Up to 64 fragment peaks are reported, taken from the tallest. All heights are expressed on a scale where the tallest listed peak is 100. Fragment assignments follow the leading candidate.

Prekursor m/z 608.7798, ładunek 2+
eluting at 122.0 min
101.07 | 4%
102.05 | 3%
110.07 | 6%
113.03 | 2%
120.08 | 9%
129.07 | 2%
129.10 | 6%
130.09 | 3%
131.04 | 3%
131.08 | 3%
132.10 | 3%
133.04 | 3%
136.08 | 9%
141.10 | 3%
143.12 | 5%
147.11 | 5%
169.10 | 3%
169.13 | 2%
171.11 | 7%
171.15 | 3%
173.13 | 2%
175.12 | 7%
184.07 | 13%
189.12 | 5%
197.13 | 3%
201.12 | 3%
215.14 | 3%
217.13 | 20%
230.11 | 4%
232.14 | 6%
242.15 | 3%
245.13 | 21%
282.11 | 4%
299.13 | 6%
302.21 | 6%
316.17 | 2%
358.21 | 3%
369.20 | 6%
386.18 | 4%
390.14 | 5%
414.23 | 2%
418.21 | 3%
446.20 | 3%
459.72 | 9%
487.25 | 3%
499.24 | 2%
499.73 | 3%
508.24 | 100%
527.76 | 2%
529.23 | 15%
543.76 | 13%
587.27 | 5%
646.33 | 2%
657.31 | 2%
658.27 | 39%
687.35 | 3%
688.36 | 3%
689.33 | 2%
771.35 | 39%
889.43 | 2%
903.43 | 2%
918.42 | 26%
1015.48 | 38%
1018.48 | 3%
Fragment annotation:
  175.12 y1 +R
  232.14 y2 +G
  369.20 y3 +H
  529.23 y4 +C(+57.02)
  658.27 y5 +E
  771.35 y6 +I
  386.18 y6++
  918.42 y7 +F
  459.72 y7++
  1015.48 y8 +P
  508.24 y8++
  543.76 y9++ +A
  131.04 b1 +(+43.01)-S
  299.13 b3 +AP
  446.20 b4 +F
  499.24 y8-H2O++
  499.73 y8-NH3++
  184.07 b2-H2O
  418.21 a4
  141.10 internal AP-CO
  169.10 internal AP
  217.13 internal PF-CO
  245.13 internal PF
  316.17 internal APF
  358.21 internal PFI
  487.25 internal PFIE
  102.05 immonium E
  110.07 immonium H
  120.08 immonium F
  133.04 immonium C(cam)
Proposed sequence: (+43.01)-SAPFIEC(+57.02)HGR
Estimated confidence: secure
Modified residues: carbamylation on the N-terminus and carbamidomethylation on C7 | Elemental formula: C51H77N17O16S | Precursor mass error: -0.4 ppm | Observed mass: 1215.545 Da | Residues whose order the peaks leave open: none

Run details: The specimen is from Homo sapiens. Digestion protease: trypsin. Fragmented using HCD.